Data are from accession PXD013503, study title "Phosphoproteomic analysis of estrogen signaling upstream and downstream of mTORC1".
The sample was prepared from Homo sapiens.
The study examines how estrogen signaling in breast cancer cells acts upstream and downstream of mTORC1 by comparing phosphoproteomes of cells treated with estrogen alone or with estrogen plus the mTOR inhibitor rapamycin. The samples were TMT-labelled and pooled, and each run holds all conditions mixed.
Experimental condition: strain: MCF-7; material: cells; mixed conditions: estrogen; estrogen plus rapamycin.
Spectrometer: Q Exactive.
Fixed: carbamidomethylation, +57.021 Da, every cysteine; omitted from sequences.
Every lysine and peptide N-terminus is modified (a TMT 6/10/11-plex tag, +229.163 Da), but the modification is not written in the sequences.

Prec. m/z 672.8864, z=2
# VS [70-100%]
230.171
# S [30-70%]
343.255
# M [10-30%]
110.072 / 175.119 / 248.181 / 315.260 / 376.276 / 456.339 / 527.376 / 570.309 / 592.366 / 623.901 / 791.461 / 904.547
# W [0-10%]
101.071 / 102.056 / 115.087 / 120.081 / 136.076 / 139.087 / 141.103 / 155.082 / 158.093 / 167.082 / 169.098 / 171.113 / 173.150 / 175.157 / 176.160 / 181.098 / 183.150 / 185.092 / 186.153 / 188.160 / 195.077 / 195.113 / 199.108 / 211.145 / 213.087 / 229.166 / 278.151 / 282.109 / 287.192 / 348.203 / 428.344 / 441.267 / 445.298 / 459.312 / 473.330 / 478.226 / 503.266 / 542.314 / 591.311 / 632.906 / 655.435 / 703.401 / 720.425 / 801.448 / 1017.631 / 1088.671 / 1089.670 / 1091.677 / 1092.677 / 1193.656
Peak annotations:
  230.171 intact tag
  343.255 b1
  623.901 parent-H3PO4^2
  315.260 a1
  376.276 y1
  456.339 b2
  791.461 y5-H3PO4
  592.366 y3-H3PO4
  904.547 y6-H3PO4
  527.376 b3
  445.298 y2-H3PO4
  655.435 b4
  120.081 immonium F
  720.425 y4-H3PO4
  101.071 immonium Q
  428.344 a2
Interpretation: IIAQFS(ph)K
Certainty: confident
Competing matches: none
Modified residues: phosphorylation on S6
Molecular formula: C54[13C]8H104N11[15N]2O17P
Cleavages seen: 5 of 6
Precursor neutral mass: 1343.758 Da